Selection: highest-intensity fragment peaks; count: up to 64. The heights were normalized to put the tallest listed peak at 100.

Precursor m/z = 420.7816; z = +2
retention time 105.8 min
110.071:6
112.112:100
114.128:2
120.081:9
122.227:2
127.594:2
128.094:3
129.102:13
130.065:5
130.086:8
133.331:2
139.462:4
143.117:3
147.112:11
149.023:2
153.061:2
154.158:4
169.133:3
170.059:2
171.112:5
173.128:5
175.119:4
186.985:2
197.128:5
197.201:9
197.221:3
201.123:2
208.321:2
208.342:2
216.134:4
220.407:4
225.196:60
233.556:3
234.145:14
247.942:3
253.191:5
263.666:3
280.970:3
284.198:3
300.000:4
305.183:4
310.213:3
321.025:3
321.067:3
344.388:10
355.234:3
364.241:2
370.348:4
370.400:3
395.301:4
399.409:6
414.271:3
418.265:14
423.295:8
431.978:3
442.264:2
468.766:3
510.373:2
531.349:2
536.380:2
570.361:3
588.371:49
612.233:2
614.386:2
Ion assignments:
147.112 → y1
418.265 → y4
531.349 → y5
310.213 → b3
423.295 → b4
129.102 → y1-H2O
130.086 → y1-NH3
201.123 → y2-NH3
395.301 → a4
Candidate sequences: {"VLPLSLAK": "good"}
Modifications: none | Chemical formula: C40H73N9O10 | Theoretical neutral mass: 839.5480 Da | Precursor mass error: +0.7 ppm | Intensity explained: 14% | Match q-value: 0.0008 | Protein match: Ferredoxin-type protein NapG (napG, P0AAL3) | Order not fixed by the main ion series: V1-P3, S5-A7

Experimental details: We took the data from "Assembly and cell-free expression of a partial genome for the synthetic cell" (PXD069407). Experimental condition: material: cell-free expression reaction (PURE system); time: 16 h at 37 °C; extract: tryptic digest. Peptides were generated by digestion with trypsin. The data come from Q Exactive.